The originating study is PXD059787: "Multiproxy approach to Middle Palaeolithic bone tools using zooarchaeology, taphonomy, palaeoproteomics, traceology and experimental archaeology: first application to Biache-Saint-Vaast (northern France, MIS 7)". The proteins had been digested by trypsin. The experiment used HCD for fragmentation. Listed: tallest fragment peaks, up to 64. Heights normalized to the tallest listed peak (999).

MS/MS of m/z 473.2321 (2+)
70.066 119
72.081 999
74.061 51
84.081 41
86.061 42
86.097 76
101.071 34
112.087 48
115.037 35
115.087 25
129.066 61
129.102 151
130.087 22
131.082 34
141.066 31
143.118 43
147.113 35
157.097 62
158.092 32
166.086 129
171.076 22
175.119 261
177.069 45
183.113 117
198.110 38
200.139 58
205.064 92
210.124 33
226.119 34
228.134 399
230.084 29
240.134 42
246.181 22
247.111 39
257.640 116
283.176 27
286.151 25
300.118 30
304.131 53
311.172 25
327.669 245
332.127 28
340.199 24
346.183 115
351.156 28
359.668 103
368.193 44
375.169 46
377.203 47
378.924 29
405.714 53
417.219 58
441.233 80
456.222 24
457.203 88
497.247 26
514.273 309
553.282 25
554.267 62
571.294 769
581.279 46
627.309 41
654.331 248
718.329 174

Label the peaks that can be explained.
y1 = 175.119, y3 = 346.183, y4 = 417.219, y5 = 514.273, y5^2 = 257.640, y6 = 571.294, y6^2 = 286.151, y7 = 718.329, y7^2 = 359.668, b2 = 129.066, b3 = 228.134, b4 = 375.169, y1-17 = 158.092, y5-17 = 497.247, y6-17 = 554.267, y7-64 = 654.331, y7-64^2 = 327.669, y7-17^2 = 351.156, b3-18 = 210.124, b4-64 = 311.172, b5-64 = 368.193, a2 = 101.071, a3 = 200.139, precursor-64^2 = 441.233, int(GV-28) = 129.102, int(GV) = 157.097, int(M[Oxidation]G-28) = 177.069, int(M[Oxidation]G) = 205.064, int(GPA) = 226.119, int(VM[Oxidation]) = 247.111, int(GVM[Oxidation]) = 304.131, P immonium = 70.066, V immonium = 72.081, R-17 immonium = 112.087

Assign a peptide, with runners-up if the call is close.
AGVM[Oxidation]GPAGNR (firm)

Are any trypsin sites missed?
Missed sites: 0.

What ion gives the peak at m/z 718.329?
The peak at m/z 718.329 is y7: the last 7 residues (MGPAGNR), charge 1+.

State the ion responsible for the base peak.
Ion: V immonium. m/z: 72.081. Corresponds to the immonium ion of valine.